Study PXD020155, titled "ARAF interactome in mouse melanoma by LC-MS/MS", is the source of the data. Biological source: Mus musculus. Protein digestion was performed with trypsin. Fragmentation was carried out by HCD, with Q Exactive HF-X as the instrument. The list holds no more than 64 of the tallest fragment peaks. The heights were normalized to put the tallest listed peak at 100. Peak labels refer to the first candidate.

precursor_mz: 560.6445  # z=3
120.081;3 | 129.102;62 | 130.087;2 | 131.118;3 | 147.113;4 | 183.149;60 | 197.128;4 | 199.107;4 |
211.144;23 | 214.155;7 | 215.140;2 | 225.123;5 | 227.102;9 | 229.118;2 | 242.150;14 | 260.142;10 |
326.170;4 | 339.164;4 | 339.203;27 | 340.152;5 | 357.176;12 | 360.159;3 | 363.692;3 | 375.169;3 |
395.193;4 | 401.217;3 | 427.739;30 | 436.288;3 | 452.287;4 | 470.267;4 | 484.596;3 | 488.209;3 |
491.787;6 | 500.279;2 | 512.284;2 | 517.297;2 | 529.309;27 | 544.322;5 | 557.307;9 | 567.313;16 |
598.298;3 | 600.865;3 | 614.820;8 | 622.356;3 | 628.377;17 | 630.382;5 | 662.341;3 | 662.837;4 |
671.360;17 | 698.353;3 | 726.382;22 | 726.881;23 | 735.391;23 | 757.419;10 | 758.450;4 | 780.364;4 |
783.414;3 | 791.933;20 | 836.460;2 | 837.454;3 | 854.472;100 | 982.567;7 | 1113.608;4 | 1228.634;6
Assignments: y1 +K 147.113 | y4 +PRE 529.309 | y5 +V 628.377 | y6 +E 757.419 | y7 +P 854.472 | y7(2+) 427.739 | y8 +K 982.567 | y8(2+) 491.787 | y9 +M 1113.608 | y9(2+) 557.307 | y10 +D 1228.634 | y10(2+) 614.820 | y11(2+) +I 671.360 | y12(2+) +Q 735.391 | y13(2+) +L 791.933 | b2 +PL 211.144 | b3 +Q 339.203 | b4 +I 452.287 | b5 +D 567.313 | b6 +M 698.353 | y1-H2O 129.102 | y1-NH3 130.087 | y4-NH3 512.284 | y7-H2O 836.460 | y12-H2O(2+) 726.382 | y12-NH3(2+) 726.881 | y13-NH3(2+) 783.414 | a2 183.149 | internal VP 197.128 | internal PE-CO 199.107 | internal LQ-CO 214.155 | internal PE 227.102 | internal ID 229.118 | internal LQ 242.150 | internal MK 260.142 | internal PEV 326.170 | internal QID 357.176 | internal IDM 360.159 | internal DMK 375.169
Rank 1: PLQIDMKPEVPREK (0.99)
PTMs: none
Monoisotopic mass: 1678.9076 Da
Bonds covered: 11 of 13
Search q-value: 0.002
Protein's organism: Mus musculus
Measured neutral mass: 1678.912 Da
Specificity: one end was not made by the enzyme
Residues whose order the peaks leave open: P11-E13